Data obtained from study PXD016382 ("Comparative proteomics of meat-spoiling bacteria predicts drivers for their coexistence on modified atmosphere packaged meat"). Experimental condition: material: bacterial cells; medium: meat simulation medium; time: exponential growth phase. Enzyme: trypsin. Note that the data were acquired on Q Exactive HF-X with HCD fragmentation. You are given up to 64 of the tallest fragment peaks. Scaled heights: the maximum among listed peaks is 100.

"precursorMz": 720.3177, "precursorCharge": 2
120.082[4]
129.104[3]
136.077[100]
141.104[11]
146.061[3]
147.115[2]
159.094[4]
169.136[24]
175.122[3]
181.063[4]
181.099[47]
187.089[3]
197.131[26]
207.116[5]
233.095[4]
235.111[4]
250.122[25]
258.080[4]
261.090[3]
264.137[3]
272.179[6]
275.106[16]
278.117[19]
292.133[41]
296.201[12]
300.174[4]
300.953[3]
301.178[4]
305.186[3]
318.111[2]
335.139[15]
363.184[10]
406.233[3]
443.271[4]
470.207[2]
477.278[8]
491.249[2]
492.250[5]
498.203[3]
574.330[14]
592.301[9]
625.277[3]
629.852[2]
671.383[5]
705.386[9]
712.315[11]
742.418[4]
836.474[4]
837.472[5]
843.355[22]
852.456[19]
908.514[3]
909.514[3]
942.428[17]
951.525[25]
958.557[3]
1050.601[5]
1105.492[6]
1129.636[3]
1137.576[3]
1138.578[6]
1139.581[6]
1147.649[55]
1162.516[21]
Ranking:
1. NYGYVMSFDMGR (99%)
PTMs: none
Precursor error: +13.8 ppm
Backbone bonds with an ion: 8 of 11
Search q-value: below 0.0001
Precursor neutral mass: 1438.621 Da
Residues whose order the peaks leave open: N1-Y2, F8-D9, M10-G11
Peak assignments: 120.082 -> imm(F) | 136.077 -> imm(Y) | 175.122 -> y1 | 250.122 -> a2 | 261.090 -> b2-NH3 | 278.117 -> b2 | 318.111 -> b3-NH3 | 335.139 -> b3 | 363.184 -> y3 | 470.207 -> a4 | 498.203 -> b4 | 625.277 -> y5 | 712.315 -> y6 | 843.355 -> y7 | 942.428 -> y8 | 1105.492 -> y9 | 1162.516 -> y10
Likely interfering peptide: YQPVVFLDATTGK/2 at m/z 719.89, with 147.115 -> y1 | 292.133 -> b2 | 305.186 -> y3 | 406.233 -> y4 | 592.301 -> y6 | 705.386 -> y7 | 852.456 -> y8 | 951.525 -> y9 | 1050.601 -> y10 | 1147.649 -> y11